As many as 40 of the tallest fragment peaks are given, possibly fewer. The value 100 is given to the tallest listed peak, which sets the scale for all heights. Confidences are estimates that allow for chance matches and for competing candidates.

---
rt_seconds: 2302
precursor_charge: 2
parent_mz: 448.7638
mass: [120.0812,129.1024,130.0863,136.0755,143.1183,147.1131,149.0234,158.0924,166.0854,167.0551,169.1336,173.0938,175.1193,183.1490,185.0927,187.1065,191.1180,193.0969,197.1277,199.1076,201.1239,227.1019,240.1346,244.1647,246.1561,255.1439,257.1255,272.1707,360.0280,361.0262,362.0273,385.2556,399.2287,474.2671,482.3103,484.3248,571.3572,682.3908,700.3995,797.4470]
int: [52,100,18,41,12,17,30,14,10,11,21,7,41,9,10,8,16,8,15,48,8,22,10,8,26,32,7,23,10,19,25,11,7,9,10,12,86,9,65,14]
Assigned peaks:
y1 +R: 175.1193
y2 +P: 272.1707
y3 +L: 385.2556
y4 +V: 484.3248
y5 +S: 571.3572
y6 +E: 700.3995
y7 +P: 797.4470
y7++: 399.2287
b2 +VP: 197.1277
y1-NH3: 158.0924
y2-NH3: 255.1439
y6-H2O: 682.3908
a2: 169.1336
First choice: VPESVLPR [high]
Monoisotopic mass: 895.5127 Da; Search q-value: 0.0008; Measured neutral mass: 895.513 Da; Specificity: one end was not made by the enzyme

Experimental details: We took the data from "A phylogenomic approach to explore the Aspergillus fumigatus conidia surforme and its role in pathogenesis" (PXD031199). Trypsin shaving of the conidial surface of four Aspergillus species (A. fumigatus, A. fischeri, A. oerlinghausenensis, A. lentulus) in resting and swollen (4 h germinated) conidia. The aim is to find surface proteins unique to A. fumigatus. Three biological replicates per species. The sample: material: conidial surface peptides (trypsin shaving); medium: potato dextrose agar. Proteins were digested with trypsin. Instrument for these spectra: Q Exactive HF.